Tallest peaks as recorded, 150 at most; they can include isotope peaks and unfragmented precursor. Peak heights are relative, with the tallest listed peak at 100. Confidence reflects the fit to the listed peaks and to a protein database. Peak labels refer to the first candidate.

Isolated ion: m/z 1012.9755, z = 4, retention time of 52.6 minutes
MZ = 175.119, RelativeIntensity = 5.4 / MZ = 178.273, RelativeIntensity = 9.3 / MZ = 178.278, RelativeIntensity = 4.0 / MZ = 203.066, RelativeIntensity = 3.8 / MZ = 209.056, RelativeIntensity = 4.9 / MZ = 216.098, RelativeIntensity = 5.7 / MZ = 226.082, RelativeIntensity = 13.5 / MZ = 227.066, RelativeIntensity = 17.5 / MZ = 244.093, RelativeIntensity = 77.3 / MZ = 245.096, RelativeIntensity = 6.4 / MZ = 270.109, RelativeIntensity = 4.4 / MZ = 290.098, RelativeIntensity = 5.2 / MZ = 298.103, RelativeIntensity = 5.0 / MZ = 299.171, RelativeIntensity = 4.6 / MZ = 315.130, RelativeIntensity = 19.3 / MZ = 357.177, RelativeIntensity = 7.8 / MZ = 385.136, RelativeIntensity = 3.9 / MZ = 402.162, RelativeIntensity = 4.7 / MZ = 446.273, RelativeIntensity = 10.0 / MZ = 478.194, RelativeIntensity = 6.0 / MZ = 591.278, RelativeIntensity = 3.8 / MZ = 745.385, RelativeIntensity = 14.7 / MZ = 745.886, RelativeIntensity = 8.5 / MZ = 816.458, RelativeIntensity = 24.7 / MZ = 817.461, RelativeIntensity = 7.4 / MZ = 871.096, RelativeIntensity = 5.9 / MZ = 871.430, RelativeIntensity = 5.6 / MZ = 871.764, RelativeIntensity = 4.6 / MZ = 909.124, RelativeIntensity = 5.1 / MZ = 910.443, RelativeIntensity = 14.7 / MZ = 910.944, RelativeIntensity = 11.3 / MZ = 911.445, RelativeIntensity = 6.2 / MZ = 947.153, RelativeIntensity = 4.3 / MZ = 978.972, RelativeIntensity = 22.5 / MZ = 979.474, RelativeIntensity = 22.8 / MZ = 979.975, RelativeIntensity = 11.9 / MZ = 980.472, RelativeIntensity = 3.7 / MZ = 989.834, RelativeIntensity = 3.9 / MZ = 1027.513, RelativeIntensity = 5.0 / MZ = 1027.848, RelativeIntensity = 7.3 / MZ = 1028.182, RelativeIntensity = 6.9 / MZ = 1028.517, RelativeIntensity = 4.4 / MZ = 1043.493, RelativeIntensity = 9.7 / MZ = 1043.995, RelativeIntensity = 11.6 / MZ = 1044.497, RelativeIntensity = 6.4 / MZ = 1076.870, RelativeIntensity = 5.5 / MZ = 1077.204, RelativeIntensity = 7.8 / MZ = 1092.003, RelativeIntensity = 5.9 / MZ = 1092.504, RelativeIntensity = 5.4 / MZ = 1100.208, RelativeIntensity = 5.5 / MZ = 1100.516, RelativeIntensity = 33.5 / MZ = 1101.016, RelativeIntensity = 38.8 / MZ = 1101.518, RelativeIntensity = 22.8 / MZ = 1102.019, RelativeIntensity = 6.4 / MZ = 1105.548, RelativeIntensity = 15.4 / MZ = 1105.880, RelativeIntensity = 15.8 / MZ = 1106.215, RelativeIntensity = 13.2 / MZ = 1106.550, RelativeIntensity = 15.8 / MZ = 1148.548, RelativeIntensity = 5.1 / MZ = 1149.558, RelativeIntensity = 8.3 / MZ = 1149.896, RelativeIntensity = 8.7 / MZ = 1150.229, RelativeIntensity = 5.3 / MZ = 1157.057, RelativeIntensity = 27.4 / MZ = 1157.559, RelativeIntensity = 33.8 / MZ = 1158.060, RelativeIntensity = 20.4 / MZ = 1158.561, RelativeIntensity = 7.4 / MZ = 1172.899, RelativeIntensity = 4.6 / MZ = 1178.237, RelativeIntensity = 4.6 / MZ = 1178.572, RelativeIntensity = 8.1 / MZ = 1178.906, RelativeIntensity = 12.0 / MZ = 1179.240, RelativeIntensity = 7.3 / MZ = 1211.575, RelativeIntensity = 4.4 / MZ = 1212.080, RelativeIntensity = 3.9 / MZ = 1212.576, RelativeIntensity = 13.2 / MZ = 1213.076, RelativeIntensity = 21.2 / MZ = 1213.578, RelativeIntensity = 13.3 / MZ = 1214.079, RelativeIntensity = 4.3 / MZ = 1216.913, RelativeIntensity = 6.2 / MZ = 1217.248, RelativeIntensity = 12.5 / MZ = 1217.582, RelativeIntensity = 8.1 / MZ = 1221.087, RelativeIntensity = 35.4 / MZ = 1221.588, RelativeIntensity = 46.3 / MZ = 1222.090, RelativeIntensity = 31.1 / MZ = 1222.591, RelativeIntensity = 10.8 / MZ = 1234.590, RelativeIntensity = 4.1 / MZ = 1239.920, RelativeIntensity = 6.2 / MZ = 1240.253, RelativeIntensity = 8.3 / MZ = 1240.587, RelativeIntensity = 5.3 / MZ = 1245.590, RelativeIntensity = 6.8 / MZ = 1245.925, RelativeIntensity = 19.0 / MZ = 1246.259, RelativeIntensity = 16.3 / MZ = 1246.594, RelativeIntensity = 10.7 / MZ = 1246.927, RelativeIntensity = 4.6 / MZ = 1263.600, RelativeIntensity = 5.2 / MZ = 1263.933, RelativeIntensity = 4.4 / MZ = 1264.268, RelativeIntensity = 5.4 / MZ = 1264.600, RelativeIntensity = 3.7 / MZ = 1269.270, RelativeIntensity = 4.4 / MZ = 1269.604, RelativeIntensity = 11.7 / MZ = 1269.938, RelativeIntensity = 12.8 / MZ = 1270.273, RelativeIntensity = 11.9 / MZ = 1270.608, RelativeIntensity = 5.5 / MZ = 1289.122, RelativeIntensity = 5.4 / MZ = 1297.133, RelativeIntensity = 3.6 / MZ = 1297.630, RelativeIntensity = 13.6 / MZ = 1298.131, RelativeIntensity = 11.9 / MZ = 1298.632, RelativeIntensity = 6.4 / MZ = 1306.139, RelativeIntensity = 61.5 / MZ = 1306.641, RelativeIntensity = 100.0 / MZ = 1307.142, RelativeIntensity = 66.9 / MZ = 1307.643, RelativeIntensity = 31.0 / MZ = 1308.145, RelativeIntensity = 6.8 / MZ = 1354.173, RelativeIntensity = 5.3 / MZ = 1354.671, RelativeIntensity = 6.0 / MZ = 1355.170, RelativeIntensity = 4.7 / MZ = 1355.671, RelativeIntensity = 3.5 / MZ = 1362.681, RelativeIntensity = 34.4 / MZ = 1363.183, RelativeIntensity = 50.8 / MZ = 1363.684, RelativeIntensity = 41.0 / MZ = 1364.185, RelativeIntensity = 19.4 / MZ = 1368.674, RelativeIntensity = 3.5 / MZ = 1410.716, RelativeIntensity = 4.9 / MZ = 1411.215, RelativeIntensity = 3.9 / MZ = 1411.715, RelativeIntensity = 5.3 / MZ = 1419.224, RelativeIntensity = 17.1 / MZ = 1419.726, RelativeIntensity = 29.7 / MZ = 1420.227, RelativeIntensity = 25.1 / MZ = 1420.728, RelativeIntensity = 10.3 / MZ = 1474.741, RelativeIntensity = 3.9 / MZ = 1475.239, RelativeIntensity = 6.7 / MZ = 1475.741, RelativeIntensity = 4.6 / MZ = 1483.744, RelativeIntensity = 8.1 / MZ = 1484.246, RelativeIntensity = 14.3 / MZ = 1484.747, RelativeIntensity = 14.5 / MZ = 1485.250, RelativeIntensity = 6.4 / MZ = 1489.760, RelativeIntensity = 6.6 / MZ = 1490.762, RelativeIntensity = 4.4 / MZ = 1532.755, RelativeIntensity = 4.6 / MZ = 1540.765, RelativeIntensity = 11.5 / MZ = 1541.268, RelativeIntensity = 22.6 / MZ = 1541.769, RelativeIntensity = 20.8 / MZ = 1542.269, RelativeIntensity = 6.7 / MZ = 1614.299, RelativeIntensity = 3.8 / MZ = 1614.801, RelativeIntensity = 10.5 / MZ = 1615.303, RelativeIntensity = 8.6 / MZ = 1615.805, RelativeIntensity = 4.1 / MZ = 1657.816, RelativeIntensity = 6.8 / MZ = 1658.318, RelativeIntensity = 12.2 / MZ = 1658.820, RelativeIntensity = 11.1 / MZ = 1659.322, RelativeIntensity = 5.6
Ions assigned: 175.119 y1, 203.066 int. SD, 216.098 a2, 226.082 b2-H2O, 227.066 b2-NH3, 244.093 b2, 245.096 b2 isotope, 290.098 int. SDS, 298.103 b3-NH3, 299.171 int. K[+42.0106]Q, 315.130 b3, 357.177 int. NEL, 385.136 b4-NH3, 402.162 b4, 446.273 y4, 478.194 int. SFNE, 745.385 y13 2+, 745.886 y13 2+ isotope, 816.458 y7, 817.461 y7 isotope, 871.096 y22 3+, 871.430 y22 3+ isotope, 871.764 y22 3+ 2nd isotope, 910.443 y16 2+, 910.944 y16 2+ isotope, 911.445 y16 2+ 2nd isotope, 978.972 y17 2+, 979.474 y17 2+ isotope, 979.975 y17 2+ 2nd isotope, 980.472 y17 2+ 3rd isotope, 1027.513 y26 3+, 1027.848 y26 3+ isotope, 1028.182 y26 3+ 2nd isotope, 1028.517 y26 3+ 3rd isotope, 1043.493 y18 2+, 1043.995 y18 2+ isotope, 1044.497 y18 2+ 2nd isotope, 1092.003 y19-NH3 2+, 1092.504 y19-NH3 2+ isotope, 1100.516 y19 2+, 1101.016 y19 2+ isotope, 1101.518 y19 2+ 2nd isotope, 1102.019 y19 2+ 3rd isotope, 1105.548 y10, 1106.550 y10 isotope, 1148.548 y20-NH3 2+, 1157.057 y20 2+, 1157.559 y20 2+ isotope, 1158.060 y20 2+ 2nd isotope, 1158.561 y20 2+ 3rd isotope, 1178.237 y30 3+, 1178.572 y30 3+ isotope, 1178.906 y30 3+ 2nd isotope, 1179.240 y30 3+ 3rd isotope, 1212.576 y21-NH3 2+, 1213.076 y21-NH3 2+ isotope, 1213.578 y21-NH3 2+ 2nd isotope, 1214.079 y21-NH3 2+ 3rd isotope, 1221.087 y21 2+, 1221.588 y21 2+ isotope, 1222.090 y21 2+ 2nd isotope, 1222.591 y21 2+ 3rd isotope, 1234.590 y11, 1245.590 y32 3+, 1245.925 y32 3+ isotope, 1246.259 y32 3+ 2nd isotope, 1246.594 y32 3+ 3rd isotope, 1269.270 y33 3+, 1269.604 y33 3+ isotope, 1269.938 y33 3+ 2nd isotope, 1270.273 y33 3+ 3rd isotope, 1297.133 y22-H2O 2+, 1297.630 y22-NH3 2+, 1298.131 y22-NH3 2+ isotope, 1298.632 y22-NH3 2+ 2nd isotope, 1306.139 y22 2+, 1306.641 y22 2+ isotope, 1307.142 y22 2+ 2nd isotope, 1307.643 y22 2+ 3rd isotope, 1354.173 y23-NH3 2+, 1354.671 y23-NH3 2+ isotope, 1355.170 y23-NH3 2+ 2nd isotope, 1355.671 y23-NH3 2+ 3rd isotope, 1362.681 y23 2+, 1363.183 y23 2+ isotope, 1363.684 y23 2+ 2nd isotope, 1364.185 y23 2+ 3rd isotope, 1410.716 y24-NH3 2+, 1411.215 y24-NH3 2+ isotope, 1411.715 y24-NH3 2+ 2nd isotope, 1419.224 y24 2+, 1419.726 y24 2+ isotope, 1420.227 y24 2+ 2nd isotope, 1420.728 y24 2+ 3rd isotope, 1474.741 y25-H2O 2+, 1475.239 y25-H2O 2+ isotope, 1475.741 y25-H2O 2+ 2nd isotope, 1483.744 y25 2+, 1484.246 y25 2+ isotope, 1484.747 y25 2+ 2nd isotope, 1485.250 y25 2+ 3rd isotope, 1489.760 y13, 1490.762 y13 isotope, 1540.765 y26 2+, 1541.268 y26 2+ isotope, 1541.769 y26 2+ 2nd isotope, 1542.269 y26 2+ 3rd isotope, 1614.299 y27 2+, 1614.801 y27 2+ isotope, 1615.303 y27 2+ 2nd isotope, 1615.805 y27 2+ 3rd isotope, 1657.816 y28 2+, 1658.318 y28 2+ isotope, 1658.820 y28 2+ 2nd isotope, 1659.322 y28 2+ 3rd isotope
Top hit: DQASDSMSFNELIK[+42.0106]QINEHSQDRVESSDIQEALSR
Match confidence: 90%
Elemental formula: C166H266N50O66S | Mass error: +0.3 ppm | Share of listed intensity explained: 89% | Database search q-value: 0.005 | Protein match: DNA replication licensing factor MCM4 (MCM4, P30665) | Position in protein: 875-909 | Precursor neutral mass: 4047.873 Da

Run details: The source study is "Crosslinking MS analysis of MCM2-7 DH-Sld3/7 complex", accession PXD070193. Biological source: Saccharomyces cerevisiae. Proteolytic enzyme: trypsin. Data were collected on Orbitrap Fusion Lumos.